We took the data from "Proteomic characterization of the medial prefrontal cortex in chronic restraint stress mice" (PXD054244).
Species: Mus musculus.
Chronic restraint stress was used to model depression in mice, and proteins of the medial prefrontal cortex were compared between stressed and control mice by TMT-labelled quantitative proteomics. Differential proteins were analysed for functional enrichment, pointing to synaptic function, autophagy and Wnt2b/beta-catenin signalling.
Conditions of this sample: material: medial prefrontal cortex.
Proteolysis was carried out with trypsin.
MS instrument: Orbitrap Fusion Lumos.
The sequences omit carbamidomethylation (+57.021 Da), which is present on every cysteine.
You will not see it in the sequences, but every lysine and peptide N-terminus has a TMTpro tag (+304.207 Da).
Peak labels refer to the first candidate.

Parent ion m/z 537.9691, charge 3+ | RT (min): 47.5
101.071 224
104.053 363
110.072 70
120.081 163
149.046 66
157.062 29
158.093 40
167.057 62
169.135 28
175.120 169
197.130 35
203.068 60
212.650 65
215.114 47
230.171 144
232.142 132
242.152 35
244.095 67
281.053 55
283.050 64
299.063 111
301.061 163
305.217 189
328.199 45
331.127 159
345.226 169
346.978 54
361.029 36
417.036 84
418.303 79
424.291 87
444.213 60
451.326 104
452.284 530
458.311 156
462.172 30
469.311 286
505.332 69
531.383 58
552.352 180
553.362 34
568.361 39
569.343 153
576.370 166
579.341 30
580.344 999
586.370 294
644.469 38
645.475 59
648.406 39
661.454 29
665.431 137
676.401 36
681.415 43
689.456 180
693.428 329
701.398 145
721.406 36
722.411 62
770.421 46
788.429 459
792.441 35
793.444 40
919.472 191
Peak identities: 175.120 -> y1, 232.142 -> y2, 345.226 -> y3, 458.311 -> y4, 586.370 -> y5, 701.398 -> y6, 788.429 -> y7, 919.472 -> y8, 452.284 -> b1, 580.344 -> b2, 693.428 -> b3, 158.093 -> y1-17, 215.114 -> y2-17, 328.199 -> y3-17, 569.343 -> y5-17, 770.421 -> y7-18, 676.401 -> b3-17, 424.291 -> a1, 552.352 -> a2, 665.431 -> a3, 203.068 -> internal SD, 242.152 -> internal QI, 244.095 -> internal DQ, 331.127 -> internal SDQ, 444.213 -> internal SDQI, 101.071 -> imm(Q), 104.053 -> imm(M), 120.081 -> imm(F), 305.217 -> whole tag
First choice: FQIMSDQIIGR
Probability: 0.99
Molecular formula: C65[13C]7H119N17[15N]2O20S | Mass error: +4.9 ppm | Share of listed intensity explained: 69% | Source protein: Heat shock factor-binding protein 1 (Hsbp1, Q9CQZ1) | Residues: 27-37 | Organism: Mus musculus | Order taken from the database: none